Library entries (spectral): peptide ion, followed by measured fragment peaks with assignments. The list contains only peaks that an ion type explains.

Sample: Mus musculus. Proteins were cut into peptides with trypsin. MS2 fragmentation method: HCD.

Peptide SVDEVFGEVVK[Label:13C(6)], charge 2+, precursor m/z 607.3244
102.056 2 imm E
120.081 39 imm F
135.123 6 y1-H2O
136.107 2 y1-NH3
153.133 9 y1
159.113 100 a2
187.072 4 internal-GE
187.108 20 b2
201.124 4 internal-EV-CO
205.097 2 internal-FG
215.103 2 internal-VD
217.082 7 internal-DE-CO
219.149 2 internal-VF-CO
229.119 2 internal-EV
245.077 22 internal-DE
247.144 2 internal-VF
252.202 6 y2
286.140 8 internal-GEV
302.135 10 b3
304.165 1 internal-VFG
326.134 2 internal-VDE-H2O
334.140 11 internal-FGE
344.146 7 internal-VDE
351.270 6 y3
413.168 2 b4-H2O
431.177 2 b4
433.208 12 internal-EVFG
491.213 1 internal-DEVF
537.334 7 y5
684.403 15 y6
783.469 9 y7
894.508 1 y8-H2O
912.508 2 y8
1027.541 12 y9
Assignment confidence: secure, 99%

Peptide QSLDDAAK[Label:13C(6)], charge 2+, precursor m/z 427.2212
101.071 13 a1
135.122 100 y1-H2O
136.106 47 y1-NH3
143.081 2 internal-AA
153.133 59 y1
159.077 8 internal-DA-CO
173.129 17 internal-SL-CO
183.113 4 internal-SL-H2O
187.072 8 internal-DA
188.103 4 a2
198.087 17 b2-H2O
199.071 8 b2-NH3
201.124 7 internal-SL
203.067 3 internal-DD-CO
206.160 5 y2-H2O
207.143 1 y2-NH3
216.098 3 b2
224.170 29 y2
229.119 7 internal-LD
231.061 7 internal-DD
295.207 23 y3
302.098 20 internal-DDA
311.172 6 b3-H2O
312.155 22 b3-NH3
344.145 8 internal-LDD
373.135 5 internal-DDAA
410.234 24 y4
415.183 2 internal-LDDA
418.217 10 precursor-H2O 2+
507.251 5 y5-H2O
525.261 41 y5
541.226 36 b5-H2O
612.263 18 b6-H2O
638.344 10 y6
683.297 2 b7-H2O
725.377 5 y7
Assignment confidence: secure, 99%

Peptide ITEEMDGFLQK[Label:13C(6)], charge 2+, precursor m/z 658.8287
101.071 16 imm Q
102.055 21 imm E
104.053 21 imm M
120.081 34 imm F
135.123 38 y1-H2O
136.107 25 y1-NH3
153.133 41 y1
187.144 100 a2
197.129 96 b2-H2O
203.103 47 internal-TE-CO
205.098 6 internal-GF
213.087 21 internal-TE-H2O
214.155 28 internal-LQ-CO
215.139 62 b2
231.098 52 internal-TE
241.082 19 internal-EE-H2O
242.150 27 internal-LQ
259.093 24 internal-EE
263.180 23 y2-H2O
264.165 53 y2-NH3
281.192 31 y2
304.094 4 internal-MDG
318.182 12 internal-GFL
320.124 27 internal-DGF
326.171 15 b3-H2O
342.130 11 internal-TEE-H2O
360.140 20 internal-TEE
394.275 53 y3
433.208 17 internal-DGFL
451.164 5 internal-MDGF
541.343 5 y4
598.365 60 y5
713.394 50 y6
844.431 31 y7
905.375 6 b8-H2O
955.460 13 y8-H2O
973.475 31 y8
1102.512 19 y9
1203.565 13 y10
Assignment confidence: secure, 99%

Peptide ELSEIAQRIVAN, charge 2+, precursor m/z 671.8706
102.056 31 a1
133.061 53 y1
143.118 7 internal-VA-CO
171.113 31 internal-VA
187.071 13 y2-NH3
189.087 14 internal-SE-CO
199.072 26 internal-SE-H2O
201.123 8 internal-LS
204.098 27 y2
215.139 100 a2
217.082 48 internal-SE
225.123 16 b2-H2O
243.134 34 b2
312.155 29 b3-H2O
330.166 8 b3
441.197 10 b4-H2O
455.244 7 b8-H2O 2+
469.290 11 internal-IAQR
754.418 23 y7-NH3
771.447 59 y7
867.499 9 y8-NH3
884.529 15 y8
927.485 25 b8
1012.576 9 a9
1040.573 9 b9
1083.575 16 y10-NH3
1100.600 40 y10
Assignment confidence: secure, 99%